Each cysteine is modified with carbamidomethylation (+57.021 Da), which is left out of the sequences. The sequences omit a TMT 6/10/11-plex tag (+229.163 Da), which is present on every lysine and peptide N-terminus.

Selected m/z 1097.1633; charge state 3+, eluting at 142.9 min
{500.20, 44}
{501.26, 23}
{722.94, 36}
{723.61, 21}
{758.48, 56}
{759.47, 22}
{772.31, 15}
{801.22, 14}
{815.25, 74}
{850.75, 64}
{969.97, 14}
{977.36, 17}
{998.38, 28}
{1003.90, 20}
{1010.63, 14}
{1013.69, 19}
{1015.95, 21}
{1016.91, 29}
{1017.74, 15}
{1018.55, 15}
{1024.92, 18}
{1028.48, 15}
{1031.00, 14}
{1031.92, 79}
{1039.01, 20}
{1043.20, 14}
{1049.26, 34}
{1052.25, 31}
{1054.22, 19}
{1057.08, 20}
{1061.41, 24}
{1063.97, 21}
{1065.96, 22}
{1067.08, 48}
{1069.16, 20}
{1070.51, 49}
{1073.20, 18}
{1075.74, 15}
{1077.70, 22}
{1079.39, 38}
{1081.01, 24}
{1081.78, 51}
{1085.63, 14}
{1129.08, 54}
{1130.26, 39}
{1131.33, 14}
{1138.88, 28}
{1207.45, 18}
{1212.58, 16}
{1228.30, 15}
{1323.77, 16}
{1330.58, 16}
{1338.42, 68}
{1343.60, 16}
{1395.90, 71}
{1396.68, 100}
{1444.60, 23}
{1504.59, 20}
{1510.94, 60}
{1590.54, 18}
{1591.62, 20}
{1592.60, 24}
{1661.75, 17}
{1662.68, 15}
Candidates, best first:
* THPDLMQNYDALASCDVN(+0.98)GNDLDPMPR (0.45)
* THPDLMQNYDALASCDVNGN(+0.98)DLDPMPR (0.30)
The peaks do not settle the modification site.
Marked peaks, taking the likeliest candidate: 500.20 -> y4; 1129.08 -> y10; 1228.30 -> y11; 1343.60 -> y12; 1590.54 -> y14; 1052.25 -> b7; 722.94 -> b10^2; 758.48 -> b11^2; 815.25 -> b12^2; 850.75 -> b13^2; 1031.92 -> b16^2; 1081.01 -> b17^2; 1138.88 -> b18^2; 1338.42 -> b22^2; 1395.90 -> b23^2; 1444.60 -> b10 or b24^2; 1130.26 -> y10 M+1; 1591.62 -> y14 M+1

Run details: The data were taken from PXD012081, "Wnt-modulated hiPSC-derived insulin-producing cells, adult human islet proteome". Organism: Homo sapiens. Sample conditions: run type: fraction series; material: hiPSC-derived pancreatic endocrine cells and adult pancreatic islets (mixed in TMT pool); extract: basic pH reversed-phase peptide fraction. Peptides were produced with trypsin as the protease. Precursors were fragmented using CID; instrument: Orbitrap Fusion. Fragment tolerance: 0.5 m/z.